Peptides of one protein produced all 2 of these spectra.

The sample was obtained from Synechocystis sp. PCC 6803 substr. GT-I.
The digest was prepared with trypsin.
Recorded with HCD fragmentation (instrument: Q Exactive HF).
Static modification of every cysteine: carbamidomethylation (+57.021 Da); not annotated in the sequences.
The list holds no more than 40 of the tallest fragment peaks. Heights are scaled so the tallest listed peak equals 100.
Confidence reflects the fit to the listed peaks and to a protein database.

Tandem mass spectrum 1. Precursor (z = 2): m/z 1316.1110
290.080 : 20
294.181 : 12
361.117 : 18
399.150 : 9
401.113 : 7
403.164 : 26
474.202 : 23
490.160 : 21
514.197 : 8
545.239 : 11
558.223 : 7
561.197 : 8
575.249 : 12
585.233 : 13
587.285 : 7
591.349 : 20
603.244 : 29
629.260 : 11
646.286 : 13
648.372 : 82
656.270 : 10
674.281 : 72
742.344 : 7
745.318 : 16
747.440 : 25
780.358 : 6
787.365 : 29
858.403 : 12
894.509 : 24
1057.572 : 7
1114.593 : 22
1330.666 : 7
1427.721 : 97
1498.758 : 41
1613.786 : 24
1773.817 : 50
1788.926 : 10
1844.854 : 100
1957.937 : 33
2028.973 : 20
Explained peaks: 1844.854 = y17, 1427.721 = y13, 648.372 = y6, 674.281 = b6, 1773.817 = y16, 1498.758 = y14, 1957.937 = y18, 603.244 = b5, 787.365 = b7, 403.164 = internal CEL, 747.440 = y7, 894.509 = y8, 1613.786 = y15, 474.202 = internal CELA, 1114.593 = y10, 490.160 = b4, 591.349 = y5, 2028.973 = y19, 290.080 = internal EC, 361.117 = b3, 585.233 = b5-18, 646.286 = a6, 294.181 = y2, 858.403 = b8, 575.249 = a5, 656.270 = b6-18, 1330.666 = y12, 1057.572 = y9
Match: AECELAIACDAPSEGYFVGPTVFK - confident, 99%

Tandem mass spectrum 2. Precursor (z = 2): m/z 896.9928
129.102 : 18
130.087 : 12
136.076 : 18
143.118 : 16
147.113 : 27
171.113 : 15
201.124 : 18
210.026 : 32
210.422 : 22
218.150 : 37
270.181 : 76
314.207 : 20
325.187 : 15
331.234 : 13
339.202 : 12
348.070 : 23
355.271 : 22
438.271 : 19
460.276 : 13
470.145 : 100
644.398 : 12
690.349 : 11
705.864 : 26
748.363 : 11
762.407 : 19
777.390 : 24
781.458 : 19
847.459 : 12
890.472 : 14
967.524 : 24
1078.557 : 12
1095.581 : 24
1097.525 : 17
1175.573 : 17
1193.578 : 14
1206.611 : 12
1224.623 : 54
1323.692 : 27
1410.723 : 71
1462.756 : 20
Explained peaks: 270.181 = b3, 1410.723 = y13, 1224.623 = y11, 218.150 = y2, 1323.692 = y12, 147.113 = y1, 705.864 = y13^2, 967.524 = y9, 1095.581 = y10, 1462.756 = b14, 314.207 = y3-17, 762.407 = y14^2, 781.458 = y7, 201.124 = y2-17, 129.102 = a2, 143.118 = internal GL-28, 171.113 = internal GL, 460.276 = y4, 331.234 = y3, 1206.611 = y11-18, 644.398 = y6, 1078.557 = y10-17, 847.459 = y16^2, 130.087 = y1-17
Match: VGLISVEQADHALEIAK - confident, 99%

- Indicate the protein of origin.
  L-glutamate gamma-semialdehyde dehydrogenase (putA, P74275).

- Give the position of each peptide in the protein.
  VGLISVEQADHALEIAK (531-547), AECELAIACDAPSEGYFVGPTVFK (843-866).

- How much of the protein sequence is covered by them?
  41 of 990 residues; coverage 4%.